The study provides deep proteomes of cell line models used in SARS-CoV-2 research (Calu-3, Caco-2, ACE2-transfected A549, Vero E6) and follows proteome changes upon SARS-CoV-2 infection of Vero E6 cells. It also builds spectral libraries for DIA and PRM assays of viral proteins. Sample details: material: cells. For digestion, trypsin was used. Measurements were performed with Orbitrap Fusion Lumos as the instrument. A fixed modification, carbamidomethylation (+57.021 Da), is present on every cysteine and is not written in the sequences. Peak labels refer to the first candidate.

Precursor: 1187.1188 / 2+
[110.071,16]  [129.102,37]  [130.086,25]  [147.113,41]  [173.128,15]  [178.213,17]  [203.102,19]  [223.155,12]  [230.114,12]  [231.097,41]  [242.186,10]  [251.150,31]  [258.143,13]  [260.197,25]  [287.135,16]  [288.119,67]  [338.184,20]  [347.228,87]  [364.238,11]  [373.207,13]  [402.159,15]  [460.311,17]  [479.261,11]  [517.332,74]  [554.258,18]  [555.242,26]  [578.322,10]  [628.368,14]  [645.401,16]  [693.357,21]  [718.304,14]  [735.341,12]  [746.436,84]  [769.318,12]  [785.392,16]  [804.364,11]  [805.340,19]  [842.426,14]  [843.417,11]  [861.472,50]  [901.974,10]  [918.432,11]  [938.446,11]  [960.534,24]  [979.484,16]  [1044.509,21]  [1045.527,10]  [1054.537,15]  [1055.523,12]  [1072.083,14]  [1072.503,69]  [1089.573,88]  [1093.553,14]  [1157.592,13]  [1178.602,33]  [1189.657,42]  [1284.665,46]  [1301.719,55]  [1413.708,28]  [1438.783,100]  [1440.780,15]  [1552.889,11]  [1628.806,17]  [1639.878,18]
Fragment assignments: y1 (147.113), y2 (260.197), y3 (347.228), y4 (460.311), y5 (517.332), y6 (645.401), y7 (746.436), y8 (861.472), y9 (960.534), y10 (1089.573), y12 (1301.719), y13 (1438.783), y20++ (1072.083), b2 (231.097), b3 (288.119), b7 (735.341), b10 (1072.503), b12 (1284.665), b13 (1413.708), y1-H2O (129.102), y1-NH3 (130.086), y2-H2O (242.186), y6-NH3 (628.368), b6-H2O (554.258), b6-NH3 (555.242), b7-NH3 (718.304), b8-H2O (804.364), b8-NH3 (805.340), b9-NH3 (918.432), a2 (203.102), a10 (1044.509), precursor-NH3++ (1178.602), internal IH-CO (223.155), internal TQ (230.114), internal IH (251.150), internal GLS (258.143), internal TQG (287.135), internal SIH (338.184), internal DTQG (402.159), internal HLVE (479.261), H immonium (110.071)
Suggested sequence: TEGLGNYSIHLVEVDTQGLSLK, near certain
Modified residues: none; Elemental formula: C104H169N27O36; Calculated monoisotopic mass: 2372.2224 Da; Error: +0.3 ppm; Cleavages seen: 15 of 21; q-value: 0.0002; Measured neutral mass: 2372.223 Da